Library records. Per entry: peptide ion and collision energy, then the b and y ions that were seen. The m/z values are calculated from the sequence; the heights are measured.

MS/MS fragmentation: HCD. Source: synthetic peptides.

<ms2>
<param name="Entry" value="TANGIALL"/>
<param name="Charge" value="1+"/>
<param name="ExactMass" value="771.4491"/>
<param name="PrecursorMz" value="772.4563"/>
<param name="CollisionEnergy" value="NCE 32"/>
<moz>344.156 457.241 528.278 173.092 245.186 287.135 641.362</moz>
<relInt>100 27 25 15 13 13 11</relInt>
<label>"b4" "b5" "b6" "b2" "y2" "b3" "b7"</label>
</ms2>

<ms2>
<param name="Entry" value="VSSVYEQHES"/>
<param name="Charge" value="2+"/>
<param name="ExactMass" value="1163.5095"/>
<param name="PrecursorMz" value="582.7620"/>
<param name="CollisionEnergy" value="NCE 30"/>
<moz>792.316 978.416 187.108 1065.448 372.151 629.253 891.384 500.210 396.662 274.140 530.241 373.208 446.196 489.712 533.228</moz>
<relInt>100 54 46 39 36 26 21 16 11 9 5 3 3 2 1</relInt>
<label>"y6" "y8" "b2" "y9" "y3" "y5" "y7" "y4" "y6++" "b3" "b9++" "b4" "y7++" "y8++" "y9++"</label>
</ms2>

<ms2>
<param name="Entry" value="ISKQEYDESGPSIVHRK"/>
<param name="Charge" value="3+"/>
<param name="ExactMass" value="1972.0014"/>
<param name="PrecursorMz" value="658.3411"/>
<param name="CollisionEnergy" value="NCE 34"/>
<moz>539.341 440.273 418.759 836.510 739.457 893.532 822.902 447.269 652.425 980.564 758.873 694.352 930.466 303.214 490.785 555.307 886.950 457.277 1109.606 1224.633 201.123 612.820 864.410 147.113 586.320 270.174 370.232 1387.696 220.640 329.218 1137.506 326.716 749.383 993.452 1321.591 432.709</moz>
<relInt>100 75 65 64 58 52 49 41 41 40 39 34 32 28 24 23 20 18 17 15 14 14 14 13 13 12 10 8 7 7 6 5 5 5 4 3</relInt>
<label>"y4" "y3" "y7++" "y7" "y6" "y8" "y14++" "y8++" "y5" "y9" "y13++" "y12++" "y16++" "y2" "y9++" "y10++" "y15++" "b4" "y10" "y11" "b2" "y11++" "b7" "y1" "b5" "y4++" "y6++" "y12" "y3++" "b3" "b10" "y5++" "b6" "b8" "b12" "b7++"</label>
</ms2>

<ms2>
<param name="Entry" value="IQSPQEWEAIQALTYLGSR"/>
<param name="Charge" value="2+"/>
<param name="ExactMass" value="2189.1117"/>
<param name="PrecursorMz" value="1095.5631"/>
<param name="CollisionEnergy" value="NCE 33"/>
<moz>1008.547 1192.668 696.367 880.489 1321.711 1121.631 319.172 242.150 809.452 595.320 432.257 1507.790 329.182 931.476 1636.833 175.119 683.336 1069.495 262.151 869.415 998.458 974.992 1182.579 1861.944 1764.891 1948.976</moz>
<relInt>100 71 59 59 55 49 48 42 40 36 32 32 23 17 13 11 10 9 8 6 5 3 3 3 2 2</relInt>
<label>"y9" "y11" "y6" "y8" "y12" "y10" "y3" "b2" "y7" "y5" "y4" "y13" "b3" "y16++" "y14" "y1" "b6" "b9" "y2" "b7" "b8" "y17++" "b10" "y16" "y15" "y17"</label>
</ms2>

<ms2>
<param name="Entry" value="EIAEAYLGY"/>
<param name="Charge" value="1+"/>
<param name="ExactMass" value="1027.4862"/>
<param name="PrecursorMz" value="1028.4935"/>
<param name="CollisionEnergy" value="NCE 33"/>
<moz>314.171 514.251 443.214 243.134 677.314 239.103 352.187 182.081 515.250 586.287 790.398</moz>
<relInt>100 86 81 75 30 23 22 18 5 1 1</relInt>
<label>"b3" "b5" "b4" "b2" "b6" "y2" "y3" "y1" "y4" "y5" "b7"</label>
</ms2>

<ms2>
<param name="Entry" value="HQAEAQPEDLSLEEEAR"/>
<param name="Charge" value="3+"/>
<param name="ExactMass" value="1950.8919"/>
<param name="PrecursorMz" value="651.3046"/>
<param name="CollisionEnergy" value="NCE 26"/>
<moz>665.300 833.400 633.284 644.307 746.368 1061.511 1006.422 537.242 504.241 466.204 1287.606 946.484 246.156 266.125 375.199 503.715 603.773 891.396 269.124 560.257 1190.554 175.119 333.154 337.162 1119.506 373.688 417.204 446.201 595.780 1206.539 233.606 381.680 473.746</moz>
<relInt>100 50 42 42 26 20 19 18 16 13 11 10 7 7 6 6 5 5 4 4 4 3 3 3 3 2 2 2 2 2 1 1 1</relInt>
<label>"b6" "y7" "y5" "y11++" "y6" "y9" "b9" "b5" "y4" "b4" "y11" "y8" "y2" "b2" "y3" "b9++" "b11++" "b8" "b5++" "b10++" "y10" "y1" "b6++" "b3" "b10" "y6++" "y7++" "b8++" "y10++" "b11" "b4++" "b7++" "y8++"</label>
</ms2>

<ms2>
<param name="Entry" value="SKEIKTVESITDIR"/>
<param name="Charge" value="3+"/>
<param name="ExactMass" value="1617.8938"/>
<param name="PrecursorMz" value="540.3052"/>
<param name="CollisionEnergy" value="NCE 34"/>
<moz>175.119 504.278 288.203 704.394 833.436 216.134 403.230 458.261 617.362 1033.552 345.177 581.327 932.505 173.092 702.391 1002.547 687.404 501.777 1161.647 344.205</moz>
<relInt>100 76 62 52 30 25 24 23 20 17 14 13 11 10 7 7 6 5 5 4</relInt>
<label>"y1" "y4" "y2" "y6" "y7" "b2" "y3" "b4" "y5" "y9" "b3" "y10++" "y8" "b3++" "y12++" "b9" "b6" "b9++" "y10" "b6++"</label>
</ms2>

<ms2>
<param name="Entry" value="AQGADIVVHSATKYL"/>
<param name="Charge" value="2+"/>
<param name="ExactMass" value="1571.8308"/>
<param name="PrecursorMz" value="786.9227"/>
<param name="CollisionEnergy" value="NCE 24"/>
<moz>721.375 639.844 687.375 200.103 819.436 1017.573 1373.742 295.165 682.377 918.504 1150.585 257.124 423.260 443.188 556.273 655.341 754.409 891.468 1049.537 1130.657 1245.684 1278.680 328.162 524.308 751.404</moz>
<relInt>100 35 35 29 29 24 24 18 18 18 18 12 12 12 12 12 12 12 12 12 12 12 6 6 6</relInt>
<label>"b14++" "b13++" "y13++" "b2" "y7" "y9" "y13" "y2" "y6" "y8" "b12" "b3" "y3" "b5" "b6" "b7" "b8" "b9" "b11" "y10" "y11" "b13" "b4" "y4" "y14++"</label>
</ms2>

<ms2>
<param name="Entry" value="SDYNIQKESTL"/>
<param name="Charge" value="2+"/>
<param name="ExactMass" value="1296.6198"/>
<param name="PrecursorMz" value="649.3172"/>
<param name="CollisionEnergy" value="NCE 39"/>
<moz>203.066 577.319 233.150 132.102 480.173 366.130 593.257 705.378 818.462 978.453 932.505 721.315 320.182 449.224 1065.485</moz>
<relInt>100 99 76 73 67 61 41 32 14 13 8 6 5 5 4</relInt>
<label>"b2" "y5" "y2" "y1" "b4" "b3" "b5" "y6" "y7" "b8" "y8" "b6" "y3" "y4" "b9"</label>
</ms2>

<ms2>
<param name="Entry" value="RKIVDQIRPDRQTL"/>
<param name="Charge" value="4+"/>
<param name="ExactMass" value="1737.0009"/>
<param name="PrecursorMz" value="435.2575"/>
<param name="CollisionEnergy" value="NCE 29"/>
<moz>621.333 563.820 285.203 398.287 499.791 670.868 249.182 306.695 132.102 517.309 443.249 729.389 199.647 497.356 233.150 337.214 407.907 611.357 459.941 527.974 727.410</moz>
<relInt>100 60 35 29 27 24 16 16 15 11 9 9 7 7 4 4 4 4 2 2 2</relInt>
<label>"y10++" "y9++" "b2" "b3" "y8++" "y11++" "b4++" "b5++" "y1" "y4" "y7++" "y6" "b3++" "b4" "y2" "b8+++" "b10+++" "b10++" "b11+++" "y13+++" "y12++"</label>
</ms2>

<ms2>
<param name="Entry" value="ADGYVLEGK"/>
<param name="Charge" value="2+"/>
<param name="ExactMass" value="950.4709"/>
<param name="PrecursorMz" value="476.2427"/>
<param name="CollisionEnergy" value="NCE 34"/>
<moz>446.261 204.134 545.329 187.071 333.177 765.414 244.093 880.441 708.393 147.113 407.156 506.225 273.168 619.309</moz>
<relInt>100 99 97 69 64 57 26 22 14 11 5 2 1 1</relInt>
<label>"y4" "y2" "y5" "b2" "y3" "y7" "b3" "y8" "y6" "y1" "b4" "b5" "y5++" "b6"</label>
</ms2>

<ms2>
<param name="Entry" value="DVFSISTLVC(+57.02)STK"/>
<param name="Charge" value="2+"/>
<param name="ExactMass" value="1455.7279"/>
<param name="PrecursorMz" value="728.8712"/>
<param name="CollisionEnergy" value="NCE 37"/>
<moz>215.103 495.223 895.455 594.292 335.193 808.423 1095.571 362.171 707.376 1008.539 248.160 449.203 147.113 1242.640 562.287</moz>
<relInt>100 89 82 48 32 24 24 23 21 18 14 13 10 7 1</relInt>
<label>"b2" "y4" "y8" "y5" "y3" "y7" "y10" "b3" "y6" "y9" "y2" "b4" "y1" "y11" "b5"</label>
</ms2>